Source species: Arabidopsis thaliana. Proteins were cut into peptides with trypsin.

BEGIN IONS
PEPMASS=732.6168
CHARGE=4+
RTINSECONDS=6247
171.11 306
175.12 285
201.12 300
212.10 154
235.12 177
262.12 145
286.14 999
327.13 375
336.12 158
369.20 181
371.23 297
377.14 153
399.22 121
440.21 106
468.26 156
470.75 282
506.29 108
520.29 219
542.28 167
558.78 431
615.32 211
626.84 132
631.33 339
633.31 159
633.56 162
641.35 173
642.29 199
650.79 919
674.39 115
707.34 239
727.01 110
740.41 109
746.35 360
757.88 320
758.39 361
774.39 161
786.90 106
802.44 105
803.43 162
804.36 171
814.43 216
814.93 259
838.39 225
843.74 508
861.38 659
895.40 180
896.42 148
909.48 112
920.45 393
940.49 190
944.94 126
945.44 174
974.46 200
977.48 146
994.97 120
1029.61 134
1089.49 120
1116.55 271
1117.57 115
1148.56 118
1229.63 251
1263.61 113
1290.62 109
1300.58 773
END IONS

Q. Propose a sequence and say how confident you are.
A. GLDIPHVAHVVNFDLPNDIDDYVH[+57.0215]R
Confidence in the match: 0.90

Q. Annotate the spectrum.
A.
175.12	y1
369.20	y2
468.26	y3
631.33	y4
746.35	y5
861.38	y6
974.46	y7
1089.49	y8
1300.58	y10
650.79	y10²⁺
707.34	y11²⁺
838.39	y13²⁺
895.40	y14²⁺
944.94	y15²⁺
843.74	y21³⁺
171.11	b2
286.14	b3
399.22	b4
803.43	b8
940.49	b9
470.75	b9²⁺
520.29	b10²⁺
626.84	b12²⁺
757.88	b14²⁺
814.43	b15²⁺
977.48	b18²⁺
642.29	y10-NH3²⁺
615.32	b6-H2O
371.23	a4
212.10	int. PN
235.12	int. PH
262.12	int. NF
327.13	int. PND
377.14	int. NFD
440.21	int. DLPN
542.28	int. PHVAH
641.35	int. PHVAHV
758.39	b14²⁺ M+1
814.93	b15²⁺ M+1
945.44	y15²⁺ M+1

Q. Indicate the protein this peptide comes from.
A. DEAD-box ATP-dependent RNA helicase 37 (RH37, Q84W89), residues 481 to 505; number of other genes with the same peptide: 5.

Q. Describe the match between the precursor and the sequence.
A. The theoretical m/z is 732.6163, which gives an error of +0.6 ppm.

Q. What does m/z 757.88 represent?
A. What appears at m/z 757.88 is b14²⁺, namely the first 14 residues (GLDIPHVAHVVNFD), charge 2+.